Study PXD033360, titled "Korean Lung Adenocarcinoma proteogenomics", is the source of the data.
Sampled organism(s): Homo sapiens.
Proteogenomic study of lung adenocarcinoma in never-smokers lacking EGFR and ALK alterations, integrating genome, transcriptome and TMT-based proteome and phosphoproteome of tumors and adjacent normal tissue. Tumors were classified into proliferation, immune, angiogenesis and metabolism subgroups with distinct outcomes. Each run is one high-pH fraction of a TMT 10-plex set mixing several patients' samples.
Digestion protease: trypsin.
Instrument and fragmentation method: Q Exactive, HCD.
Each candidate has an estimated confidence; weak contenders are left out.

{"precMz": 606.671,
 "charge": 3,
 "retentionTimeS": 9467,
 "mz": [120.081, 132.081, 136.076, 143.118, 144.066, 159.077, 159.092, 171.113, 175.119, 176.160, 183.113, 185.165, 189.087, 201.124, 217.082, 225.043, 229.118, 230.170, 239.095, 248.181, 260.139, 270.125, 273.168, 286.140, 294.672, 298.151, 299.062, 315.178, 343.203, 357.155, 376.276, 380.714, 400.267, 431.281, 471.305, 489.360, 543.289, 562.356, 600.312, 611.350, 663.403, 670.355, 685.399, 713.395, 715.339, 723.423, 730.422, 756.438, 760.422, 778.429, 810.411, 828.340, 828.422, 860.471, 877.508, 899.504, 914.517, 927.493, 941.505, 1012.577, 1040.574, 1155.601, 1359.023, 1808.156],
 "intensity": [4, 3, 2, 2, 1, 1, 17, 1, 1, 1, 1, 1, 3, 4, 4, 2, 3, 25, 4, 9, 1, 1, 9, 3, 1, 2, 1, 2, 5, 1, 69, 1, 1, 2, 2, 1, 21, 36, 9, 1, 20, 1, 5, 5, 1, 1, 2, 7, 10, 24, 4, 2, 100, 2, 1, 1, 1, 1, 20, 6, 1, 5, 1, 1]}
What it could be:
* GTRLDGLDLVDTWK[TMT6plex] (99%)
Modifications: a TMT 6/10/11-plex tag on K14
Theoretical neutral mass: 1816.9886 Da
Bonds covered: 11 of 13
Source protein: Alkaline phosphatase, tissue-nonspecific isozyme (ALPL, P05186)
Position in protein: 244-257
Precursor neutral mass: 1816.991 Da
Order taken from the database: G1-T2, L4-D5
Fragment assignments:
* 828.422 = b8
* 376.276 = y1
* 562.356 = y2
* 230.170 = cleaved tag
* 778.429 = y4
* 543.289 = b5
* 941.505 = b9
* 663.403 = y3
* 159.092 = Imm-W
* 760.422 = y4-H2O
* 600.312 = b6
* 273.168 = y2-NH3 2+
* 1012.577 = a10
* 713.395 = b7
* 685.399 = a7
* 1155.601 = b11
* 217.082 = int. DT
* 810.411 = b8-H2O
* 201.124 = int. LD-CO
* 229.118 = int. LD
* 286.140 = int. LDG
* 189.087 = int. DT-CO
* 315.178 = b3
* 860.471 = y5-NH3
* 143.118 = int. GL-CO
* 298.151 = b3-NH3
* 171.113 = int. GL
* 1040.574 = b10
* 380.714 = y4-H2O 2+
* 159.077 = b2